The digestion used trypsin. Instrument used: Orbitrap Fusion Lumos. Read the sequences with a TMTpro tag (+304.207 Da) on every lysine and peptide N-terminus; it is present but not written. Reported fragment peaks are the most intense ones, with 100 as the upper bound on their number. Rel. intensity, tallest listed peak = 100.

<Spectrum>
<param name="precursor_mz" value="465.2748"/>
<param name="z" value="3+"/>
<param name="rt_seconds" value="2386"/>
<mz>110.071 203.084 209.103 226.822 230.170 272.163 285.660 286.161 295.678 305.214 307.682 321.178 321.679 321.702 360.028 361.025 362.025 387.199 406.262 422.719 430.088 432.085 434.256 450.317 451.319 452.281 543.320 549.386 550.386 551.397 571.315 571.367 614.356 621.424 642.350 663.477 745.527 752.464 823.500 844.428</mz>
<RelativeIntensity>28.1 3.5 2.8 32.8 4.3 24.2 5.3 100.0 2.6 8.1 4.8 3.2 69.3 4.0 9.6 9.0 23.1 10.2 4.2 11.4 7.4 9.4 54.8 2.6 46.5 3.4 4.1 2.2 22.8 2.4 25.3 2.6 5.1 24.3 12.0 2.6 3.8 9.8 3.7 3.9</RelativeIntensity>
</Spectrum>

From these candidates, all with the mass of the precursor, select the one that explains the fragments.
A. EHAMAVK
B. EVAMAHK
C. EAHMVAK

A, sequence EHAMAVK.

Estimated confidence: near certain
Fragment ions: 110.071 immonium H, 203.084 int. AM, 209.103 int. HA, 286.161 b_2++, 305.214 tag ion, 321.679 b_3++, 387.199 b_4++, 406.262 a_1, 422.719 b_5++, 434.256 b_1, 451.319 y_1, 543.320 a_2, 550.386 y_2, 571.315 b_2, 614.356 a_3, 621.424 y_3, 642.350 b_3, 752.464 y_4, 823.500 y_5, 844.428 b_5